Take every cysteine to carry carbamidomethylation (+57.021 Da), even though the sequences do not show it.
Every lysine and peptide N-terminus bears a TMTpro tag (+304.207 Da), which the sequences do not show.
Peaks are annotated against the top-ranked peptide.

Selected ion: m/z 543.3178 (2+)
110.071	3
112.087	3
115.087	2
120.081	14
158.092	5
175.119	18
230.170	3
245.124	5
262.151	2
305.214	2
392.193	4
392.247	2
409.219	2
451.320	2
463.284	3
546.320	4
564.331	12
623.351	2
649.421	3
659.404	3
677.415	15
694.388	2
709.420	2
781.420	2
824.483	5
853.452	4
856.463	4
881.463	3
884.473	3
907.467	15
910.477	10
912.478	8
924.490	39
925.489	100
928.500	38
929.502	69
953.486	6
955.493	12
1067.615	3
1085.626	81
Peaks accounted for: 112.087 imm. R-NH3 | 120.081 imm. F | 158.092 y1-NH3 | 175.119 y1 | 245.124 y2-NH3 | 262.151 y2 | 305.214 whole tag | 392.193 y3-NH3 | 392.247 b1 | 409.219 y3 | 463.284 b2 | 546.320 b3-H2O | 564.331 b3 | 623.351 y5 | 649.421 a4 | 659.404 b4-H2O | 677.415 b4 | 694.388 y6 | 824.483 b5 | 1085.626 precursor
Likeliest peptide: SATLFSR 0.99
Molecular formula: C42[13C]7H81N11[15N]2O14
Mass error: +0.8 ppm
Share of listed intensity explained: 36%
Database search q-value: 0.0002
Observed mass: 1084.621 Da
Order not fixed by the main ion series: none

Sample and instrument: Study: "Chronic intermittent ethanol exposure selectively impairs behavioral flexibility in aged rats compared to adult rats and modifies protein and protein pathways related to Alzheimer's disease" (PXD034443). The origin of the sample is Rattus norvegicus. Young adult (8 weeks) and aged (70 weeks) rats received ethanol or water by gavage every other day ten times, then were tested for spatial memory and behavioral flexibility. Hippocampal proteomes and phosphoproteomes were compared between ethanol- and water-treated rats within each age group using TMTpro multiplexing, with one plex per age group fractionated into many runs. Sample details: material: hippocampus; time: aged (70 weeks old at start); tmt mix: ethanol gavage and water gavage rats; fraction: 10. The protein sample was treated with trypsin for digestion. The measurements were made on Q Exactive HF.